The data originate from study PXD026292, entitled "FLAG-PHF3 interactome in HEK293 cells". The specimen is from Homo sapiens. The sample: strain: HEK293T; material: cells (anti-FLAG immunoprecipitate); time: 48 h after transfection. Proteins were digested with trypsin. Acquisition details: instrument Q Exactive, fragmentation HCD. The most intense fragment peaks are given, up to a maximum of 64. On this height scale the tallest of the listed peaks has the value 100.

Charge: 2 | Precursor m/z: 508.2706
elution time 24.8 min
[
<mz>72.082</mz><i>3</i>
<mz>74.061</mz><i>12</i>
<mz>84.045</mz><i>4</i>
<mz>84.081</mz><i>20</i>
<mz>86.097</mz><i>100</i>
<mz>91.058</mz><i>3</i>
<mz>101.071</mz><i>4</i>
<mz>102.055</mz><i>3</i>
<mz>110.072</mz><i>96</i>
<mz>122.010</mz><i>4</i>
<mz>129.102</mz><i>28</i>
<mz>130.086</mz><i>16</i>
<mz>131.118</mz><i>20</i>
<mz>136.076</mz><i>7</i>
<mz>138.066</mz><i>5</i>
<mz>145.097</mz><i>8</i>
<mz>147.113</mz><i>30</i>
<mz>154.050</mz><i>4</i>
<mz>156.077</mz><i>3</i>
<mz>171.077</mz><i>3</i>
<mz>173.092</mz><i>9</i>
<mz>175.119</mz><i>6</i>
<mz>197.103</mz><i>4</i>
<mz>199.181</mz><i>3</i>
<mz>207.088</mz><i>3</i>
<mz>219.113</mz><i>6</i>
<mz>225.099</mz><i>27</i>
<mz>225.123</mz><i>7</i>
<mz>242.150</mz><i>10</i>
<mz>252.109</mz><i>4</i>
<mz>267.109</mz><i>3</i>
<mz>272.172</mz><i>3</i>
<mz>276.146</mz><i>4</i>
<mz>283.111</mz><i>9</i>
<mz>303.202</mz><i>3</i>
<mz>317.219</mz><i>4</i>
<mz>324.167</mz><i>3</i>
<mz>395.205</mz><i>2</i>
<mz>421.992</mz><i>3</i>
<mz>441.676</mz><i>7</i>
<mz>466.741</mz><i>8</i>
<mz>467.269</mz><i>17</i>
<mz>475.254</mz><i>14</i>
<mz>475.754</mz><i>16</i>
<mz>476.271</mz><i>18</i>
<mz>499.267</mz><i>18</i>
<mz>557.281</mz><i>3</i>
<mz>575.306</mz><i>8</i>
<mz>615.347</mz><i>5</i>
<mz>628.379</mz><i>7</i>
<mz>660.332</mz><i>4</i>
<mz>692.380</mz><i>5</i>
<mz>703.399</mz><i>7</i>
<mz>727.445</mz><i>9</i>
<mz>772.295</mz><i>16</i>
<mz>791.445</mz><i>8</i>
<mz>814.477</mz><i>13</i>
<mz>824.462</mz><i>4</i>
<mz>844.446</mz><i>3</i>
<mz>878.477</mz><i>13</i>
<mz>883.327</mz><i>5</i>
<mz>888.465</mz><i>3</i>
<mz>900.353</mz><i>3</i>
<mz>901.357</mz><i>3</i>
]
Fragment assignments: [(72.082, "immonium V"), (74.061, "immonium T"), (110.072, "immonium H"), (175.119, "y1"), (197.103, "a2"), (207.088, "b2-H2O"), (225.099, "b2"), (324.167, "b3"), (395.205, "b4"), (476.271, "parent-CH4SO++"), (499.267, "parent-H2O++"), (628.379, "y6-CH4SO"), (692.380, "y6"), (727.445, "y7-CH4SO"), (791.445, "y7"), (814.477, "y8-CH4SO"), (878.477, "y8")]
Best hit: HSVAVM(+15.99)TVR
Chance of being right: 99%
Modified residues: oxidation on M6
Calculated monoisotopic mass: 1014.5280 Da
Mass error: -1.4 ppm
Bond coverage: 5 of 8
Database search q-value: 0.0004
Taxon: Homo sapiens
Observed mass: 1014.527 Da